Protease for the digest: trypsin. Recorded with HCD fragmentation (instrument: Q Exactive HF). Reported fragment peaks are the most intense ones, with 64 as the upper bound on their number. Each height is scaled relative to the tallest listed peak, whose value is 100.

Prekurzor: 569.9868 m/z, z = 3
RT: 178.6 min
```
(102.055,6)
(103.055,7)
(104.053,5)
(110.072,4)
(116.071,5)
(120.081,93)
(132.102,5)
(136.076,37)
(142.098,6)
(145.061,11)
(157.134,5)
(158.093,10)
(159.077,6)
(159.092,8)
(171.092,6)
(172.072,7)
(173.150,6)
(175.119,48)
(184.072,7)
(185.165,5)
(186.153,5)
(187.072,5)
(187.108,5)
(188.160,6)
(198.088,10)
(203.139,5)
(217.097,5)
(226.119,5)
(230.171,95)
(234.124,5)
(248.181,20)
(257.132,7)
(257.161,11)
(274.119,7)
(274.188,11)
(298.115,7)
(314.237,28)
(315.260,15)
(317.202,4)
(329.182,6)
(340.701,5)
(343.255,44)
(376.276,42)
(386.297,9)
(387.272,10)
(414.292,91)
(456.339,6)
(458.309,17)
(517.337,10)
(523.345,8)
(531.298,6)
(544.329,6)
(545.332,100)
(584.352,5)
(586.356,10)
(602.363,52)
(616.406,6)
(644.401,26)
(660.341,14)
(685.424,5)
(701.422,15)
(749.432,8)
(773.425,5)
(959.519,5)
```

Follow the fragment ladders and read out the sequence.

Precursor m/z 569.9868, charge 3+, neutral mass 1706.939 Da.

y ions: C-terminus first, starting mass water plus a proton (19.018):
y1 175.119: +156.101 = R
y2 274.188: +99.069 = V
y3 387.272: +113.084 = L/I
y4 458.309: +71.037 = A
y6 602.363: +144.054 = a mass that would fit G + S
y7 749.432: +147.069 = F
Remainder from the last y ion to MH+: 958.51 = a stretch of undetermined residues

b series read N-terminus first; origin at a proton (1.007):
b1 343.255: +342.248 = L/I with the terminal +229.16
b2 414.292: +71.037 = A
b3 545.332: +131.040 = M
b4 644.401: +99.069 = V
b5 701.422: +57.021 = G
b(n) 959.519: +258.097 = maybe E + E

So far the sequence reads [TMT6plex]-LAMVG(258.097 Da)F(144.054 Da)ALVR, with masses in place of the unread parts. I and L are not distinguished.

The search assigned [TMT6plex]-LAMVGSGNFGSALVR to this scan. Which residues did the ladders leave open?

SGN weighs 258.096, for the gap of 258.097.
GS weighs 144.053, for the gap of 144.054.
The whole peptide comes to 1706.934 Da, against 1706.939 measured.

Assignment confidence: 98%
Assigned peaks: 104.053 -> Imm-M | 120.081 -> Imm-F | 145.061 -> int(GS) | 158.093 -> y1-17 | 159.077 -> int(SA) | 172.072 -> int(GN) | 175.119 -> y1 | 230.171 -> cleaved tag | 257.161 -> y2-17 | 274.188 -> y2 | 315.260 -> a1 | 329.182 -> int(GSAL) | 343.255 -> b1 | 386.297 -> a2 | 387.272 -> y3 | 414.292 -> b2 | 458.309 -> y4 | 517.337 -> a3 | 545.332 -> b3 | 584.352 -> y6-18 | 602.363 -> y6 | 616.406 -> a4 | 644.401 -> b4 | 701.422 -> b5 | 749.432 -> y7 | 959.519 -> b8